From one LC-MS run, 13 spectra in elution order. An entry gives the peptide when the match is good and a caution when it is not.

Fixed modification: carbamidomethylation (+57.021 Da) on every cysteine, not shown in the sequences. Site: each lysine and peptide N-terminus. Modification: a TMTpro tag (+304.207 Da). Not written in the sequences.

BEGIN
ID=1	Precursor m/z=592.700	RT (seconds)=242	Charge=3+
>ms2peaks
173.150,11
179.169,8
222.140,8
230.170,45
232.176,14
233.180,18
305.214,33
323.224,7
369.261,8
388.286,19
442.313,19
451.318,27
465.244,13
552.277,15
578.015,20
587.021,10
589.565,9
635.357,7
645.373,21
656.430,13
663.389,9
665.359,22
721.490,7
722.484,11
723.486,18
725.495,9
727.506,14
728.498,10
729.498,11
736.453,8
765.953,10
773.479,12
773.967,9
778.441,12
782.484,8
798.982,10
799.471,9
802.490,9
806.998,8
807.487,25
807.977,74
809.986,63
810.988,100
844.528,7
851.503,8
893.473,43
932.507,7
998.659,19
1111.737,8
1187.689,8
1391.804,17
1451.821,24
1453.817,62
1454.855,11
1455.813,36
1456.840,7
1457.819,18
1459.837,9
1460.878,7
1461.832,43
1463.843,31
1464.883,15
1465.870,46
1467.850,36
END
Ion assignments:
ion	m/z
intact tag	305.214
y2²⁺	442.313
y1	451.318
b1	465.244
b2	552.277
prec-NH3³⁺	587.021
y6²⁺	656.430
b6²⁺	663.389
b3	665.359
b4	778.441
b5	893.473
y3	998.659
y4	1111.737
Proposed sequence: CSLIDKK [0.99]
Mods: only the fixed ones

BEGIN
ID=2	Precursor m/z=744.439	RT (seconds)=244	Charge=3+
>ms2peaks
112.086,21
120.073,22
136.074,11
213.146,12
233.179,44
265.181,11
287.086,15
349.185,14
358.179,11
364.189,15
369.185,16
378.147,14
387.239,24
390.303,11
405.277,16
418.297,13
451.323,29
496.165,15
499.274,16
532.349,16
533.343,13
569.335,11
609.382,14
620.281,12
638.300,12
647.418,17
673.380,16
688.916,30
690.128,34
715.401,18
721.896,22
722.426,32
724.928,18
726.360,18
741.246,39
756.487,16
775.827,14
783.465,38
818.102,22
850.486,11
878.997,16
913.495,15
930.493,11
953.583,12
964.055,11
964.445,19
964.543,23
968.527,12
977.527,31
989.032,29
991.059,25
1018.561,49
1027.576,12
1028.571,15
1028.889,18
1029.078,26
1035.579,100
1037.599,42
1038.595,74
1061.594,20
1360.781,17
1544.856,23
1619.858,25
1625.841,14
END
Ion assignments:
ion	m/z
Imm-R-NH3	112.086
a1	390.303
b1	418.297
y1	451.323
b3	532.349
b9²⁺	569.335
y3	609.382
b12²⁺	724.928
b6	783.465
y14²⁺	850.486
y15²⁺	878.997
Proposed sequence: LGGPPGPTRPLTSSSAK [0.90]
Mods: only the fixed ones

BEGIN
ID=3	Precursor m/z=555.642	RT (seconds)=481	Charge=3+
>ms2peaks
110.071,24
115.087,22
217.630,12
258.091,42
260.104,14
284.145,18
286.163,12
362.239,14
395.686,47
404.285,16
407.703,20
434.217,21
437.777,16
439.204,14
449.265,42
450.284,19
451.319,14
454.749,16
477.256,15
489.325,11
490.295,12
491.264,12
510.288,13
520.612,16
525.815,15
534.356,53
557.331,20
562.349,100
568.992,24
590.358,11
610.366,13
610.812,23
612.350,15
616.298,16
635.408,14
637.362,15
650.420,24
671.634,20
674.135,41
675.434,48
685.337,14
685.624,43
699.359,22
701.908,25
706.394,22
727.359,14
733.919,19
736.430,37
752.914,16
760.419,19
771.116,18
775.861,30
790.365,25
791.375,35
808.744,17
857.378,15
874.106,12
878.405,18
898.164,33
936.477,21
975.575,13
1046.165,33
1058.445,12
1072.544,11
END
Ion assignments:
ion	m/z
b1	362.239
y6²⁺	395.686
y3	434.217
y7²⁺	439.204
b2	449.265
a3	534.356
b3	562.349
b4	675.434
y6	790.365
Proposed sequence: GSIIISPCVVCR [0.99]
Mods: only the fixed ones

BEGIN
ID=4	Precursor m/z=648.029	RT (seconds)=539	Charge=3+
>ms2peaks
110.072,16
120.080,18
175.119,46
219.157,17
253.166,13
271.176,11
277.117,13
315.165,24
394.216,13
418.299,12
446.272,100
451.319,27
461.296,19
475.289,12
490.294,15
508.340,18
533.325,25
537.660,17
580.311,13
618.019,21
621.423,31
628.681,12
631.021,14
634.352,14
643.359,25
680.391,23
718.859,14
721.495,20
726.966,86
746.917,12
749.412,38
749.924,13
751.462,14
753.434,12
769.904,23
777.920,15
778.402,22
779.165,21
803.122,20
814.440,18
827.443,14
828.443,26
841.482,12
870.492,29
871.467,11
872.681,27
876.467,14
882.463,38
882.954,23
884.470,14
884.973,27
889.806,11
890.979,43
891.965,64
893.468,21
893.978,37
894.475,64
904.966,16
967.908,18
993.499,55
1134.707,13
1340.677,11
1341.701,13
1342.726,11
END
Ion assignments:
ion	m/z
Imm-F	120.080
y1	175.119
y2-NH3	271.176
y4	446.272
b5²⁺	475.289
b2	533.325
b3	680.391
y13²⁺	769.904
y9	993.499
Proposed sequence: VEFLRPSFTDGTIR [0.90]
Mods: only the fixed ones

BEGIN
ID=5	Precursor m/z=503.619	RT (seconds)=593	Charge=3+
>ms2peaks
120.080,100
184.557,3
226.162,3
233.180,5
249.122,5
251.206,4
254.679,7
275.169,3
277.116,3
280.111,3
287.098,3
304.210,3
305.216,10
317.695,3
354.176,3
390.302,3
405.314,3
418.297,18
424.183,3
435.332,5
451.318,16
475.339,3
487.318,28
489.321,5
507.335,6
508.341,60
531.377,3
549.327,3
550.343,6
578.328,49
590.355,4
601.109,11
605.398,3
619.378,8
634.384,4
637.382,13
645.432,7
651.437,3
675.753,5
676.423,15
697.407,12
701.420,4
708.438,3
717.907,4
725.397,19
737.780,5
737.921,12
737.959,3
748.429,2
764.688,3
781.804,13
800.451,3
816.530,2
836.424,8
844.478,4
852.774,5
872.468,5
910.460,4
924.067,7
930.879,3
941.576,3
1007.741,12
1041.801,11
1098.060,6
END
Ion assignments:
ion	m/z
Imm-F	120.080
y1²⁺	226.162
int(FE-CO)	249.122
y2²⁺	254.679
int(FE)	277.116
intact tag	305.216
a1	390.302
b1	418.297
int(FFE)	424.183
y1	451.318
y2	508.341
a2	550.343
b2	578.328
y3-H2O	619.378
y3	637.382
a3	697.407
b3	725.397
b4	872.468
Proposed sequence: LCFFEGK [0.98]
Mods: only the fixed ones

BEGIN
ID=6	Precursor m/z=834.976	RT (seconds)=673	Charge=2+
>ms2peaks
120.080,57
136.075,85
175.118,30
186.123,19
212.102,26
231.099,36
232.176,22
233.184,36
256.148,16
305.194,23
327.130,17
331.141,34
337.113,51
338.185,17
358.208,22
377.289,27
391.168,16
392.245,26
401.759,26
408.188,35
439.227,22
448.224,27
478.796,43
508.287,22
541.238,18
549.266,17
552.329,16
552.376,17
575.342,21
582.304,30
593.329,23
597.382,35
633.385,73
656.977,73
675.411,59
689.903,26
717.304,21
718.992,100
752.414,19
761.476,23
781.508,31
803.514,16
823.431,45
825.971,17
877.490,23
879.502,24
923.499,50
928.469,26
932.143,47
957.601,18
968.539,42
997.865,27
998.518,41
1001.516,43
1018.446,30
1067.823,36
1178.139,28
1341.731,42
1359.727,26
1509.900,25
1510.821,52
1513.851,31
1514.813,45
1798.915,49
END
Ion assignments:
ion	m/z
Imm-Y	136.075
y1	175.118
b1	392.245
y4	582.304
b4	633.385
y6	752.414
prec-H2O²⁺	825.971
Proposed sequence: SAAVVNAIGLYMR [0.90]
Mods: only the fixed ones

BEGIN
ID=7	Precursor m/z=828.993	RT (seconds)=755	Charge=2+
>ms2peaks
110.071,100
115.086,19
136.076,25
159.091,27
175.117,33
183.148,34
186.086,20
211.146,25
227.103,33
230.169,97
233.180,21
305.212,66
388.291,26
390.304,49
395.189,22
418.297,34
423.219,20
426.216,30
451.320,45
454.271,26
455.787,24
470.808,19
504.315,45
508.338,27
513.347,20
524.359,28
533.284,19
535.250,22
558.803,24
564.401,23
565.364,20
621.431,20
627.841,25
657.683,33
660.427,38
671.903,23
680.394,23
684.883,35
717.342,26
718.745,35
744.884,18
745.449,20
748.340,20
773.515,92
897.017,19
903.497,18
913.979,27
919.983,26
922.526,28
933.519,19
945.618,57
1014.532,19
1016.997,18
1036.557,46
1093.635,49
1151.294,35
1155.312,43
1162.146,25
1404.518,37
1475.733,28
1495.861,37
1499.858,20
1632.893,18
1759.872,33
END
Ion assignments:
ion	m/z
intact tag	305.212
a1	390.304
b1	418.297
y1	451.320
y2	508.338
b2	565.364
y3	621.431
b3	680.394
b5	922.526
b6	1036.557
Proposed sequence: IFDLENLGK [0.90]
Mods: only the fixed ones

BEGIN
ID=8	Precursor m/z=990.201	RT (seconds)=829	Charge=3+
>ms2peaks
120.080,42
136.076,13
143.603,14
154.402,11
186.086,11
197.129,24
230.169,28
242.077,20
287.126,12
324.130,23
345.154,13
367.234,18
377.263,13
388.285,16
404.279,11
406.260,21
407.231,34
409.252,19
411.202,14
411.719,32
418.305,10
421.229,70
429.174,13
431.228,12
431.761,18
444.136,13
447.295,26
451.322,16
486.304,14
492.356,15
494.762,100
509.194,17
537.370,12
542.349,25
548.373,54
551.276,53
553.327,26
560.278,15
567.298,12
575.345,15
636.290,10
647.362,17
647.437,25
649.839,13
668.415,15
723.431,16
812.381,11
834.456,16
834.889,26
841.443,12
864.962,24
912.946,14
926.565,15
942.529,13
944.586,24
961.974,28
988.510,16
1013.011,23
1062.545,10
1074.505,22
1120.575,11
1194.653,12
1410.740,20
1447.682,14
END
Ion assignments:
ion	m/z
Imm-F	120.080
Imm-Y	136.076
int(PV)	197.129
int(PVLG)	367.234
b1	418.305
b5²⁺	421.229
y1	451.322
b6²⁺	494.762
y2	548.373
b7-H2O²⁺	551.276
b7²⁺	560.278
b3	647.362
y3	647.437
b9-NH3²⁺	649.839
b5	841.443
y6-H2O	926.565
y6	944.586
b6	988.510
b16²⁺	1013.011
b10-H2O	1410.740
Proposed sequence: LNDGHFMPVLGFGTYAPAEVPK [0.90]
Mods: only the fixed ones

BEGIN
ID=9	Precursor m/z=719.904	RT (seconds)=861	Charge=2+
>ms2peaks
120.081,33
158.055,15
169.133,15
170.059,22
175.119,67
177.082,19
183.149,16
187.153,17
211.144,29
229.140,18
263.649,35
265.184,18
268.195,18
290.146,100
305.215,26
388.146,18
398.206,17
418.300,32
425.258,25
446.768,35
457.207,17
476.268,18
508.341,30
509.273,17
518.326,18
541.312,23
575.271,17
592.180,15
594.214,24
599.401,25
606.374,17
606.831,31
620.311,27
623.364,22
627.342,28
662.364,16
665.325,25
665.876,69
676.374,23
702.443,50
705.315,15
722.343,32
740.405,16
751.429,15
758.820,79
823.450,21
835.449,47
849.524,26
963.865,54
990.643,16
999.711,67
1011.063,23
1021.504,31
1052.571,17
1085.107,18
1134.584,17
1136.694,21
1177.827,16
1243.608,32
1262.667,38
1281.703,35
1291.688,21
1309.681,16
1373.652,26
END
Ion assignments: none made
Proposed sequence: not identified

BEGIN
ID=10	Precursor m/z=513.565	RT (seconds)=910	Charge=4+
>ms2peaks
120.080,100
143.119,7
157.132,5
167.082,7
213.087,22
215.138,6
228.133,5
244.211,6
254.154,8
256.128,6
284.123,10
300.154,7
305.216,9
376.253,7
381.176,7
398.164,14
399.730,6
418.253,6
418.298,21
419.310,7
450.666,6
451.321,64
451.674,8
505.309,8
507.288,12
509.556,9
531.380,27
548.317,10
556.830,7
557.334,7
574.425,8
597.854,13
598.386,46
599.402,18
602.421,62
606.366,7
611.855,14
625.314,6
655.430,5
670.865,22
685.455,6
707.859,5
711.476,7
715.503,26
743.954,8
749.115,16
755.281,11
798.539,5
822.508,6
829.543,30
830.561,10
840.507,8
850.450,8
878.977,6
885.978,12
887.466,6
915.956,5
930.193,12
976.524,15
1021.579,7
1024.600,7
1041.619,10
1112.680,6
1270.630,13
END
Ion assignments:
ion	m/z
Imm-F	120.080
int(PD)	213.087
int(LN)	228.133
int(PDA)	284.123
int(AVE)	300.154
intact tag	305.216
int(NPDA)	398.164
b1	418.298
y1	451.321
b2	531.380
a3	574.425
y2	598.386
b3	602.421
y8²⁺	611.855
int(PDAVEL)	625.314
y3	711.476
b4	715.503
y4-H2O	822.508
b5	829.543
y4	840.507
b7-NH3	1024.600
b7	1041.619
b8	1112.680
Proposed sequence: LLALNPDAVELFK [0.99]
Mods: only the fixed ones

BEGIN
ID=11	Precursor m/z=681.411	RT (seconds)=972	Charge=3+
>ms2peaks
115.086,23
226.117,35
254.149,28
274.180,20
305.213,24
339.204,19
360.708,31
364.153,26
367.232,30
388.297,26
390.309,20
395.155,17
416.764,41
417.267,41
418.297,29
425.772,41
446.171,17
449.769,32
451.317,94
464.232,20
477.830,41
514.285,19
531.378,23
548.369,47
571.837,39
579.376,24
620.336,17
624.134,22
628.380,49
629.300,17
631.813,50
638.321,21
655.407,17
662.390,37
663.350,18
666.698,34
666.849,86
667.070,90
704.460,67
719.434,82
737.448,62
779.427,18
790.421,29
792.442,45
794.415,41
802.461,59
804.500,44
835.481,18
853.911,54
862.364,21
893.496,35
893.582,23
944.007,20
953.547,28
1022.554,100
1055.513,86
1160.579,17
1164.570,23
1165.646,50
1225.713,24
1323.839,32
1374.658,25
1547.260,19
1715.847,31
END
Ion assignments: none made
Proposed sequence: no confident match

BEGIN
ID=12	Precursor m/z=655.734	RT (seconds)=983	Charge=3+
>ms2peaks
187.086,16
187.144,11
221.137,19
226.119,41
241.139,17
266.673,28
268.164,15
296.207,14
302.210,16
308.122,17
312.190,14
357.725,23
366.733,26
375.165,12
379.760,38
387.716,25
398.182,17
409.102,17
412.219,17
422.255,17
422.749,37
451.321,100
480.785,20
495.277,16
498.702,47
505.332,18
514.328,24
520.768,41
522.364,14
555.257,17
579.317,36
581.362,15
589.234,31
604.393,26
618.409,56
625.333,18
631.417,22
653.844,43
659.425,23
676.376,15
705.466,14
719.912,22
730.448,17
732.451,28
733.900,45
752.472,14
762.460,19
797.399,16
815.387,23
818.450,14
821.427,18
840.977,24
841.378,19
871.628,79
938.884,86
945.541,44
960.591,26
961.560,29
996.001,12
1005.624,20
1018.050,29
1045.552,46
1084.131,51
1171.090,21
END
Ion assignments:
ion	m/z
y1	451.321
y2-NH3	505.332
b2-H2O	514.328
y2	522.364
b3	631.417
b4	732.451
y7	1005.624
Proposed sequence: NLVTEVLGALEAK [0.30]

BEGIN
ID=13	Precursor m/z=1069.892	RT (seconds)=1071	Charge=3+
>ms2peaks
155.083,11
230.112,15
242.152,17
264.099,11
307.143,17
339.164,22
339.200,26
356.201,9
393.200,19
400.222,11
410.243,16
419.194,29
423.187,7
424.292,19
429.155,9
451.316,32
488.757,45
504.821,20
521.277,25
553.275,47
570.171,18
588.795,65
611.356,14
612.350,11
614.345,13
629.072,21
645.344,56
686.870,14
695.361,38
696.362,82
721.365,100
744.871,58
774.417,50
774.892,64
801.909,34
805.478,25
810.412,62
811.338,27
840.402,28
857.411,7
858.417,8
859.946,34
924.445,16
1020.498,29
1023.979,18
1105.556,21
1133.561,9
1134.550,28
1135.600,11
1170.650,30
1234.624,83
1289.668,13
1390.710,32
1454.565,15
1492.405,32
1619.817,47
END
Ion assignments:
ion	m/z
y1	451.316
y2	611.356
y4-NH3	840.402
y4	857.411
y5	1020.498
b8	1105.556
y6	1133.561
y7	1234.624
b10	1289.668
b11	1390.710
b14	1619.817
Proposed sequence: GPTGVEMEALTSAAVAALTLYDMCK [0.85]
Mods: only the fixed ones

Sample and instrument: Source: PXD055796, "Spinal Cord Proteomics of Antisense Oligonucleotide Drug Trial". The sample originates from Homo sapiens. The sample: run type: fraction series; material: spinal cord tissue; extract: high-pH reversed-phase peptide fraction; fraction: 23. Cleaved with trypsin. Measured on Orbitrap Astral (HCD).